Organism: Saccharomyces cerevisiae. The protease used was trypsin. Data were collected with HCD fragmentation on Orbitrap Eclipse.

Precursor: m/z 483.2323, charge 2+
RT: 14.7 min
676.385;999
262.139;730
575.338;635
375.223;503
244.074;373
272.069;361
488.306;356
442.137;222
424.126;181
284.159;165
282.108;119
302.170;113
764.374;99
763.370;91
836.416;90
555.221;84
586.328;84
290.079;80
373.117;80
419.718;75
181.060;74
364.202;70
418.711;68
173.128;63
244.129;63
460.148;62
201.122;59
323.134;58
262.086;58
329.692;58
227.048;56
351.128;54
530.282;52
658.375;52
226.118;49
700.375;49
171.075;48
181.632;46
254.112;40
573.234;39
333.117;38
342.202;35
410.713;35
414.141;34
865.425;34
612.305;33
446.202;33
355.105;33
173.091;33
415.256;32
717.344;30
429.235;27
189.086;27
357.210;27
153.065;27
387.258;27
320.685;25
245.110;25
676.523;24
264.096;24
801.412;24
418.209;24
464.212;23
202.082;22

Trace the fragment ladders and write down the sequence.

The precursor, m/z 483.2323 with charge state 2+, has neutral mass 964.450 Da.

y-ion ladder, read starting at the C-terminus, from H2O plus a proton (19.018):
y2 262.139: +243.121 = possibly D + K, or R + S (order not shown)
y3 375.223: +113.084 = L/I
y4 488.306: +113.083 = L/I
y5 575.338: +87.032 = S
y6 676.385: +101.047 = T
y7 836.416: +160.031 = C(+57.02)
From the last y ion to the whole peptide (MH+): 129.04 = E

Sequence with mass gaps: EC[Carbamidomethyl]TSLL[gap 243.121]. L is written for L/I.

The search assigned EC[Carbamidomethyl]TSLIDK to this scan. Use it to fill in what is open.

243.121 = DK (calculated 243.122)
The peptide's calculated mass is 964.454 Da.

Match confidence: 99%
Fragment ions: 171.075 TS-18 internal, 173.128 SL-28 internal, 189.086 TS internal, 201.122 SL internal, 244.129 y2-18, 245.110 y2-17, 262.086 a2, 262.139 y2, 272.069 b2-18, 284.159 TSL-18 internal, 290.079 b2, 302.170 TSL internal, 329.692 y6-18^2, 342.202 LID internal, 357.210 y3-18, 373.117 b3-18, 375.223 y3, 415.256 TSLI internal, 418.711 y7^2, 429.235 SLID internal, 460.148 b4-18, 488.306 y4, 573.234 b5-18, 575.338 y5, 658.375 y6-18, 676.385 y6, 836.416 y7